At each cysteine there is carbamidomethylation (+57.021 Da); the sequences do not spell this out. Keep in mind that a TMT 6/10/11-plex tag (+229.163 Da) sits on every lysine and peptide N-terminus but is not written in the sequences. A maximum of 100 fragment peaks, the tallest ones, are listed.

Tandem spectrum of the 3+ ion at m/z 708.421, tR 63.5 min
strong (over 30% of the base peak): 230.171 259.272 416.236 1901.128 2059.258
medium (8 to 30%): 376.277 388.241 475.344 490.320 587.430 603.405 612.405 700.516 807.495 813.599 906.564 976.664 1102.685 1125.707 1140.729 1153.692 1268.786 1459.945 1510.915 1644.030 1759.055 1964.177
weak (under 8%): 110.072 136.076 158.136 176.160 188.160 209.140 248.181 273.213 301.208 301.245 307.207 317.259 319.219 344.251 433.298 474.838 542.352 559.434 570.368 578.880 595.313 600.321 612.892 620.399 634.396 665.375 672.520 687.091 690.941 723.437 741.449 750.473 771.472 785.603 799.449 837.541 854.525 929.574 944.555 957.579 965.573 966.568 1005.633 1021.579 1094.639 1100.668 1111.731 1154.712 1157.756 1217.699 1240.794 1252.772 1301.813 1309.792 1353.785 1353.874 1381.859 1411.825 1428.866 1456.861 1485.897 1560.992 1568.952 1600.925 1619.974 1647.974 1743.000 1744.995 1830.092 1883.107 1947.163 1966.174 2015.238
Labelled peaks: {"tag ion": 230.171, "a1": 273.213, "b1": 301.208, "y1": 376.277, "a2": 388.241, "b2": 416.236, "y2": 433.298, "y3": 490.320, "b4-CH4SO": 600.321, "y4": 603.405, "parent-CH4SO^3": 687.091, "y5": 750.473, "y6": 807.495, "y12^2": 854.525, "y7": 906.564, "b5-CH4SO": 957.579, "y8": 1005.633, "b5": 1021.579, "y9": 1102.685, "b7": 1217.699, "b8-CH4SO": 1252.772, "b9-CH4SO": 1309.792, "b10-CH4SO": 1456.861, "y10": 1459.945, "y11": 1560.992, "y12-CH4SO": 1644.030, "y13-CH4SO": 1759.055}
Assignment: AN(deam)M(ox)TKPVVGFIGGK
P(correct): 99%
Also possible: none
Modified residues: deamidation on N2 and oxidation on M3; Calculated mass: 2122.2429 Da; Explained intensity: 36%; Bond coverage: 13 of 13; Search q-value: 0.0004; Protein match: Succinate--CoA ligase [ADP-forming] subunit alpha (sucD, P80865); Protein positions: 224-237; Protein's organism: Bacillus subtilis; Observed mass: 2122.241 Da

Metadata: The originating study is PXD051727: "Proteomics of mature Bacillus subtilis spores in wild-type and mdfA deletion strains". Sample from Bacillus subtilis PY79. Experimental condition: strain: PY79; material: mature spores; extract: high pH reversed-phase peptide fraction; fraction: 7. Proteolytic enzyme: trypsin. Instrument | Orbitrap Fusion.